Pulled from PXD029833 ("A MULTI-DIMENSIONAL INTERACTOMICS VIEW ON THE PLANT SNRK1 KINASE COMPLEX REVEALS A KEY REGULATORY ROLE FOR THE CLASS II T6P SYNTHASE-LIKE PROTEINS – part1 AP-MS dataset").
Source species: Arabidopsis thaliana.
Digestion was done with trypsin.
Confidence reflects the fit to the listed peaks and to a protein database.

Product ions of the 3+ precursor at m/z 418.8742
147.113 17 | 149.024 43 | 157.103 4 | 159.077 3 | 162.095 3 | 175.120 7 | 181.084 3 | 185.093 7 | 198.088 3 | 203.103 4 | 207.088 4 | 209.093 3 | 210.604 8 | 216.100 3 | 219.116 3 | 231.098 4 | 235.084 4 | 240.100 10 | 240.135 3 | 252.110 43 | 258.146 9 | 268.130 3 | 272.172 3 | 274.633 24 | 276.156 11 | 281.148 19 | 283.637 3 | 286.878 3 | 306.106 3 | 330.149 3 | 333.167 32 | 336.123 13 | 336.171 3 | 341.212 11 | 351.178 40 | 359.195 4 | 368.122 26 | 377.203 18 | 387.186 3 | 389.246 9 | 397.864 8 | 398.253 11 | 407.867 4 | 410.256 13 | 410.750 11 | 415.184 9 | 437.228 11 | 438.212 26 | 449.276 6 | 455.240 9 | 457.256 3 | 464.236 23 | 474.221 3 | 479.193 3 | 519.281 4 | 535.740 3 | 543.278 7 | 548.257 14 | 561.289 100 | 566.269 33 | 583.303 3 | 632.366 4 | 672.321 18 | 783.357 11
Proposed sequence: HNVSQQPSTEK, confident, 99%
Chemical formula: C51H83N17O20
Calculated monoisotopic mass: 1253.6000 Da
Mass error: +0.6 ppm
Intensity explained: 64%
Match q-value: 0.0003
Order not shown by the fragments: H1-N2
Fragment ions: y1 at 147.11 | int PS at 185.09 | int SQ-H2O at 198.09 | int TE-CO at 203.10 | b4-H2O++ at 210.60 | int SQ at 216.10 | int TE at 231.10 | b2-NH3 at 235.08 | b2 at 252.11 | y2-H2O at 258.15 | b5-H2O++ at 274.63 | y2 at 276.16 | y5++ at 281.15 | b5++ at 283.64 | b3-H2O at 333.17 | y6-H2O++ at 336.17 | b3 at 351.18 | y3-H2O at 359.20 | y3 at 377.20 | b7-H2O++ at 387.19 | int PSTE at 415.18 | b4 at 438.21 | y4 at 464.24 | y5-H2O at 543.28 | b5-H2O at 548.26 | y5 at 561.29 | b5 at 566.27 | y6-NH3 at 672.32